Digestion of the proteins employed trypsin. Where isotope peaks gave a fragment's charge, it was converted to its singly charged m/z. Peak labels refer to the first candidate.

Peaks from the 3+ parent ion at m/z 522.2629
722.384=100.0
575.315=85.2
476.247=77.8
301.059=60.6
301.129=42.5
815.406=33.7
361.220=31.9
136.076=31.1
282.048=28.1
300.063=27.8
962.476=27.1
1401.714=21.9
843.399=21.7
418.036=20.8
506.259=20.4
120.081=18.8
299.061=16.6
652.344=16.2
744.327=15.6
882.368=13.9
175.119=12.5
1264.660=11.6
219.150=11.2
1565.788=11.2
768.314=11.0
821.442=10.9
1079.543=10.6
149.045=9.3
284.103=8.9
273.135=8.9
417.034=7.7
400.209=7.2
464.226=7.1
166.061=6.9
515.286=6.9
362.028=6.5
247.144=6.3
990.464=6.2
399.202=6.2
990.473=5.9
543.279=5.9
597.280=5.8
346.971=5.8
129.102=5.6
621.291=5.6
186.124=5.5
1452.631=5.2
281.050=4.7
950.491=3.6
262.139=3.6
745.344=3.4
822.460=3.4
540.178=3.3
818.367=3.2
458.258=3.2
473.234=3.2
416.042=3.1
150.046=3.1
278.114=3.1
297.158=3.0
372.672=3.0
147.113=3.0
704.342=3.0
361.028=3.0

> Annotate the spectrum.
120.081: imm(F), 136.076: imm(Y), 175.119: y1, 186.124: internal-GK, 219.150: internal-VF-CO, 247.144: internal-VF, 273.135: a2, 301.129: b2, 361.220: y3, 372.672: b6++, 476.247: y4, 575.315: y5, 597.280: b5-H2O, 722.384: y6, 744.327: b6, 815.406: a7, 843.399: b7, 950.491: y8, 962.476: a8, 990.464: b8, 1079.543: y9, 1264.660: y11, 1401.714: y12

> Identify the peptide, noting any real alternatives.
YHGKEEVFVDSVR
Reliability: very high, 99%

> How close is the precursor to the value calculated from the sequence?
-0.8 ppm, based on a calculated m/z of 522.2633.

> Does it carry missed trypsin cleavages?
The chain stayed uncut after K4, which makes 1.

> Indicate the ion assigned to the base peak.
The m/z 722.384 peak is y6, meaning the last 6 residues (FVDSVR), charge 1+.

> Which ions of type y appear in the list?
y1, y3, y4, y5, y6, y8, y9, y11 and y12.